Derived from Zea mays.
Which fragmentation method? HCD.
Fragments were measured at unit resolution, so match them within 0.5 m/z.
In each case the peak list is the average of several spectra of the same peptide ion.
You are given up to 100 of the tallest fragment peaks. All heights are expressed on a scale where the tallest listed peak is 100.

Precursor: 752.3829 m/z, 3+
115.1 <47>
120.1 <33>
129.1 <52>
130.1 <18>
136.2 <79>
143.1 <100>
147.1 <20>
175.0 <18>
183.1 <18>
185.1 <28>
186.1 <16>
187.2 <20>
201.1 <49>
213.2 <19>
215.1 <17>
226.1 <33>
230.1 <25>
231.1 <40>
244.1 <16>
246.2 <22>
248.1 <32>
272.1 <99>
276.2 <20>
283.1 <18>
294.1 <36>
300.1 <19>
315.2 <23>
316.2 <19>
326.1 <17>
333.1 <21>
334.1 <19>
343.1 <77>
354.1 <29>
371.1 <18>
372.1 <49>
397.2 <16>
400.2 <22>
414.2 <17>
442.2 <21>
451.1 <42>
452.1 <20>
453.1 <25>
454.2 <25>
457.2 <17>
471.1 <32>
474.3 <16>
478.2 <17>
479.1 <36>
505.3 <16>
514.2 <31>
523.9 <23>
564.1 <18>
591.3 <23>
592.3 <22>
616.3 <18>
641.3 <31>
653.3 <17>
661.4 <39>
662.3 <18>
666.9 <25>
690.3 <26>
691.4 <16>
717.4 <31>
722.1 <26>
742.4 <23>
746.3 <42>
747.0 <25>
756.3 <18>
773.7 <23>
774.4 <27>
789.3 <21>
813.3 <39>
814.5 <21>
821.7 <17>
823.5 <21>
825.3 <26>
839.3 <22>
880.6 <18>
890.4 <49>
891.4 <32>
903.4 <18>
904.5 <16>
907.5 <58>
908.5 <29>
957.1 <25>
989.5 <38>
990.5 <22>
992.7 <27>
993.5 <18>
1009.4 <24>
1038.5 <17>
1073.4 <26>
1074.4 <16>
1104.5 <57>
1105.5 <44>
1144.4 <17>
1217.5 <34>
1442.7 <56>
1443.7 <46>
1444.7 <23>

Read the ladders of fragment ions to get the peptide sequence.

Precursor neutral mass is 2254.127 Da (m/z 752.3829, charge state 3+).

y series from the C-terminal end, starting value H2O + H+ (19.018):
y1 147.1: +128.1 = K/Q
y2 294.1: +147.0 = F
y3 457.2: +163.1 = Y
y4 514.2: +57.0 = G
y5 661.4: +147.2 = F
y6 789.3: +127.9 = K/Q
y7 890.4: +101.1 = T
y8 989.5: +99.1 = V
y9 1104.5: +115.0 = D
y10 1217.5: +113.0 = L/I
y12 1442.7: +225.2 = possibly K/Q + P (order not shown)
Gap from the last y ion to MH+: 812.4 = an unassigned stretch

b series (read from the N-terminus; start 1.007, a proton):
b2 143.1: +142.1 = a mass that would fit A + A
b3 272.1: +129.0 = E
b4 343.1: +71.0 = A
b5 442.2: +99.1 = V
b ion 742.4: +300.2 = possibly H + Y, or N + W (order not shown)
b ion 813.3: +70.9 = A
b ion 1038.5: +225.2 = possibly K/Q + P (order not shown)

Sequence with mass gaps: [gap 142.1]EAV[gap 300.2]A[gap 225.2]LDVT(K/Q)FGYF(K/Q). Read L as L or I.

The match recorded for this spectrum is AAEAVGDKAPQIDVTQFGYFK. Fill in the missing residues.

142.1: AA, 142.074 by calculation
300.2: GDK, 300.143 by calculation
225.2: PQ, 225.111 by calculation
Whole peptide: calculated 2254.127 Da, measured 2254.127.

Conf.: 99%
Fragment matches: 147.1 [y1], 294.1 [y2], 457.2 [y3], 514.2 [y4], 661.4 [y5], 789.3 [y6], 890.4 [y7], 989.5 [y8], 1104.5 [y9], 1217.5 [y10], 1442.7 [y12], 722.1 [y12(2+)], 821.7 [y14(2+)], 907.5 [y16(2+)], 957.1 [y17(2+)], 992.7 [y18(2+)], 143.1 [b2], 272.1 [b3], 343.1 [b4], 442.2 [b5], 742.4 [b8], 372.1 [b8(2+)], 813.3 [b9], 1038.5 [b11], 129.1 [y1-H2O], 276.2 [y2-H2O], 115.1 [a2], 244.1 [a3], 414.2 [a5], 746.3 [precursor-H2O(3+)], 120.1 [imm(F)], 136.2 [imm(Y)], 662.3 [y5 M+1], 814.5 [b9 M+1], 891.4 [y7 M+1], 990.5 [y8 M+1], 1105.5 [y9 M+1], 1443.7 [y12 M+1]